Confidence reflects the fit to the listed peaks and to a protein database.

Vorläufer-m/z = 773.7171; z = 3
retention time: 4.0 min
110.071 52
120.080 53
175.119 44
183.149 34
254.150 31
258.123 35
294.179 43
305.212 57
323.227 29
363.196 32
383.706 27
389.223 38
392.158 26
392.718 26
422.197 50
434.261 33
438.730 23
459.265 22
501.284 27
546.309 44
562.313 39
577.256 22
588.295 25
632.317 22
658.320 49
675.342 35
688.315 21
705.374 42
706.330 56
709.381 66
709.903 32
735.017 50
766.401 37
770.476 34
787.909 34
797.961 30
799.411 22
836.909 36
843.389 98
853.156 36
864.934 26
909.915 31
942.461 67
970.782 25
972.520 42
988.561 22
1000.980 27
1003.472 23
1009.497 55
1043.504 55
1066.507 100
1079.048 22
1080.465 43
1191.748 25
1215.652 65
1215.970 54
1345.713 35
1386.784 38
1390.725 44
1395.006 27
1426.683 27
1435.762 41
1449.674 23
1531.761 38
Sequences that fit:
#1 [TMTpro]-EQFGQDGPITVHC[Carbamidomethyl]SAGVGR 99%
Mods: a TMTpro tag on the N-terminus and carbamidomethylation on C13
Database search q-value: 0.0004
Protein: Receptor-type tyrosine-protein phosphatase F (PTPRF, P10586)
Location: 1827-1845
Peak identities:
ion	m/z
immonium H	110.071
immonium F	120.080
y1	175.119
tag ion	305.212
y8++	422.197
b1	434.261
y5	459.265
y6	546.309
b2	562.313
y7-H2O	688.315
y7	706.330
b3	709.381
b4	766.401
y8	843.389
y9	942.461
b6	1009.497
y10	1043.504
b7	1066.507

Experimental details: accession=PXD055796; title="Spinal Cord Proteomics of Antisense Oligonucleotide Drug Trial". Species: Homo sapiens. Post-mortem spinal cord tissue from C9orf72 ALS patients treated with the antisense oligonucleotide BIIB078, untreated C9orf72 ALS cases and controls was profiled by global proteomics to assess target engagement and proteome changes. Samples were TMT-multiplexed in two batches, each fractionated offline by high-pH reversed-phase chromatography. Conditions of this sample: run type: fraction series; material: spinal cord tissue; extract: high-pH reversed-phase peptide fraction; fraction: 62. The proteins underwent trypsin digestion. Mass spectrometer: Orbitrap Astral. Fragmentation method: HCD.